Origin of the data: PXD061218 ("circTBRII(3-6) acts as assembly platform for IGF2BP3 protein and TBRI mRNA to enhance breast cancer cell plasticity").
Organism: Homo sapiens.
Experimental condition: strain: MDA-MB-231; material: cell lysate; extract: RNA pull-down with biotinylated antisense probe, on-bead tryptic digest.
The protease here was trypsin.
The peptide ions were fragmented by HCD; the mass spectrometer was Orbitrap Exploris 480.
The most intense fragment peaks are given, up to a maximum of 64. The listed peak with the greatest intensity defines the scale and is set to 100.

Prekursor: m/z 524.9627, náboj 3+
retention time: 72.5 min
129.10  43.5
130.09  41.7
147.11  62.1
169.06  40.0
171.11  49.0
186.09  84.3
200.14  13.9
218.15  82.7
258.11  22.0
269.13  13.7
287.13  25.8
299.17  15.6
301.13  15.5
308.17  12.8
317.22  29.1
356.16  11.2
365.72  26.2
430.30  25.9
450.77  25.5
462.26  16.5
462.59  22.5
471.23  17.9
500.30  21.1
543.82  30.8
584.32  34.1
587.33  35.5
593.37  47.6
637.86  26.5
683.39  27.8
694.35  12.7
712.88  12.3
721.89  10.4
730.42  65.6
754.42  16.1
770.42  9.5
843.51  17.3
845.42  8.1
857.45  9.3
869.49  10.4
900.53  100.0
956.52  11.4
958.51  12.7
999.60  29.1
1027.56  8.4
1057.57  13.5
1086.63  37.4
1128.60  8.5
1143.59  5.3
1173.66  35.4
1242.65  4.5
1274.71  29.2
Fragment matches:
m/z 129.10: y1-H2O+
m/z 130.09: y1-NH3+
m/z 147.11: y1+
m/z 171.11: b2+
m/z 186.09: int. GQ
m/z 200.14: y2-H2O+
m/z 218.15: y2+
m/z 269.13: int. GQT-H2O
m/z 287.13: int. GQT
m/z 299.17: b3+
m/z 301.13: int. HY
m/z 308.17: int. GIH
m/z 317.22: y3+
m/z 365.72: y6++
m/z 430.30: y4+
m/z 450.77: y8++
m/z 471.23: int. GIHY
m/z 500.30: y9++
m/z 543.82: y10++
m/z 587.33: y11++
m/z 593.37: y5+
m/z 637.86: y12++
m/z 721.89: y14-NH3++
m/z 730.42: y6+
m/z 843.51: y7+
m/z 900.53: y8+
m/z 999.60: y9+
m/z 1086.63: y10+
m/z 1173.66: y11+
m/z 1274.71: y12+
Suggested sequence: IGQTSSVGIHYLVAK
Assignment confidence: 99%
Mods: none | Elemental formula: C71H117N19O21 | Explained intensity: 77% | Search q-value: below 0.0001 | Measured neutral mass: 1571.866 Da | Residues whose order the peaks leave open: I1-G2